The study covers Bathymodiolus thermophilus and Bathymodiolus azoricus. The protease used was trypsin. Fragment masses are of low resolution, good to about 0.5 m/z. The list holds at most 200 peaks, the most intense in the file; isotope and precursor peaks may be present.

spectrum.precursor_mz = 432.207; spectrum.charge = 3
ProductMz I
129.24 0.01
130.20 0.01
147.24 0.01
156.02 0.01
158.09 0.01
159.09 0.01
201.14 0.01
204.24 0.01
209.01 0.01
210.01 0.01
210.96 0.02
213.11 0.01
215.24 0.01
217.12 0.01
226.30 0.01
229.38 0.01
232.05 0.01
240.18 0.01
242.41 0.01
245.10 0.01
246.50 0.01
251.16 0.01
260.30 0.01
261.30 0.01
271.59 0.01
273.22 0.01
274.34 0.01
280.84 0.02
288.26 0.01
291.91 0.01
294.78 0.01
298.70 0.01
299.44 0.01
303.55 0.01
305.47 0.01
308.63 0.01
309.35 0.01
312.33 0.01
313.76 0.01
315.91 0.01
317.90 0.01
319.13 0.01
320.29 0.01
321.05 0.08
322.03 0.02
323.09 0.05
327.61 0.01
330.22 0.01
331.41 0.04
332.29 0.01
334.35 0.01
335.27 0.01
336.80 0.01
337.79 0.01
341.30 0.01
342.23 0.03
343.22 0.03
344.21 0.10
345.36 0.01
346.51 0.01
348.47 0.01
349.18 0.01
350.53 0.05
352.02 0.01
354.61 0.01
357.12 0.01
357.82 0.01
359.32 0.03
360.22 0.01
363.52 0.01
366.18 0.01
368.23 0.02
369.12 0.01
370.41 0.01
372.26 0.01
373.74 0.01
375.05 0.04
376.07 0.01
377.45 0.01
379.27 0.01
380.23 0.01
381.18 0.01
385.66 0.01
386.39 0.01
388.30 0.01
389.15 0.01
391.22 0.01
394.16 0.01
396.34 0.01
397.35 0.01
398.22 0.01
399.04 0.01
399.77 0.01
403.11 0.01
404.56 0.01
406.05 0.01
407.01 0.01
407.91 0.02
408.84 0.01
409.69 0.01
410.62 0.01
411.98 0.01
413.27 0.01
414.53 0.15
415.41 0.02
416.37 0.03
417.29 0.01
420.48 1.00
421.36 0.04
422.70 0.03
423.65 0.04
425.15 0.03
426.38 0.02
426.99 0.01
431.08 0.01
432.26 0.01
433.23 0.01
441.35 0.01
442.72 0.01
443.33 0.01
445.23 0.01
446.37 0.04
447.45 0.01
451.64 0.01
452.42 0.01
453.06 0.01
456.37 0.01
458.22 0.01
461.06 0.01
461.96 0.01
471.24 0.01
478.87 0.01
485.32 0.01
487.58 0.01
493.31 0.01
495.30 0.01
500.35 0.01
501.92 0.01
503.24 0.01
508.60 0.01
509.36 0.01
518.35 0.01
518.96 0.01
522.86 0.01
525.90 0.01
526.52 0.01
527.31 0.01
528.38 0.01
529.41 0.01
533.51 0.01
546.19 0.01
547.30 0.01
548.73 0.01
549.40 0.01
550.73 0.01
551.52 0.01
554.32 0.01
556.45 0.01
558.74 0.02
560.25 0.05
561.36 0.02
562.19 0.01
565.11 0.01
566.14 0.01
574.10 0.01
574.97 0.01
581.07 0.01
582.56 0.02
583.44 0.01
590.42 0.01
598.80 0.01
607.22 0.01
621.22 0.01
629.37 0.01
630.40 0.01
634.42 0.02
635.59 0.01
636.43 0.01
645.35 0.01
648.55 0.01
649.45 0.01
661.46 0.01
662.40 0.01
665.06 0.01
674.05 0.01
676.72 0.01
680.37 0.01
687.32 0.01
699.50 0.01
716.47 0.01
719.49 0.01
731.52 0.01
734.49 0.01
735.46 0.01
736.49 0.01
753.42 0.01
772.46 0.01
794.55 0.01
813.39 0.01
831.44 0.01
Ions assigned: {"331.41": "y6^2+", "343.22": "b3-H2O", "344.21": "b3-NH3", "359.32": "b7-H2O^2+", "416.37": "b8-H2O^2+", "425.15": "b8^2+", "446.37": "y4", "447.45": "y4 iso1", "560.25": "y5", "561.36": "y5 iso1"}
Best match: MKTDASTNANNK (confidence 99%)
Theoretical neutral mass: 1293.5983 Da
Backbone bonds with an ion: 3 of 11
Measured neutral mass: 1293.599 Da
Stretches of unproven order: M1-S6, A9-K12